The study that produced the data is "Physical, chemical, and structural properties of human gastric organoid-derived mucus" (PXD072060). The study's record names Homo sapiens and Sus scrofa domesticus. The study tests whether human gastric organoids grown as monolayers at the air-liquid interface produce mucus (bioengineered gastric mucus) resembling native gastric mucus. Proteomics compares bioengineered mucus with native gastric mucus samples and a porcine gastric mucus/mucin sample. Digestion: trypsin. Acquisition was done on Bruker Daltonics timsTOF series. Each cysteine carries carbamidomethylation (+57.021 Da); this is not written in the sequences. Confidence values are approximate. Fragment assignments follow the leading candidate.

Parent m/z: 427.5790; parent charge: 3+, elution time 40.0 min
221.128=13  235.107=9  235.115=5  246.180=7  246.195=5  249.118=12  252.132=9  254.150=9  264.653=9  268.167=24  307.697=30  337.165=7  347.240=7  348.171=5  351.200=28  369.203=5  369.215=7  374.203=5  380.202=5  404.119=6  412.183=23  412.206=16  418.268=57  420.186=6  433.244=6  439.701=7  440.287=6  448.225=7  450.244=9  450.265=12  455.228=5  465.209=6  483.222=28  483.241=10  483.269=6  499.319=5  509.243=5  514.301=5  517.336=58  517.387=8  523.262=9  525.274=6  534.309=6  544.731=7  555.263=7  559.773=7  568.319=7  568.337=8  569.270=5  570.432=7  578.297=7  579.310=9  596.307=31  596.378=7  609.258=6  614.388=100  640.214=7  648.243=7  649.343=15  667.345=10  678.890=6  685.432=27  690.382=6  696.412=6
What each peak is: 614.388 is y6; 517.336 is y5; 418.268 is y4; 596.307 is b5; 307.697 is y6++; 483.222 is b4; 685.432 is y7; 268.167 is internal APV; 412.183 is b3; 649.343 is b6-H2O; 221.128 is a2; 667.345 is b6; 235.107 is internal YA; 596.378 is y6-H2O; 369.215 is internal PVAT; 578.297 is b5-H2O; 246.180 is y2; 465.209 is b4-H2O; 455.228 is a4; 499.319 is y5-H2O
Proposed sequence: TFYALAPVATVK
Reliability: near certain
Also possible: -
Modifications: none
Elemental formula: C62H97N13O16
Error: -1.9 ppm
Bond coverage: 7 of 11
Source protein: Gastric triacylglycerol lipase (LIPF, P07098)
Residues: 194-205
Organism: Homo sapiens
Order not fixed by the main ion series: T1-Y3, A9-T10, V11-K12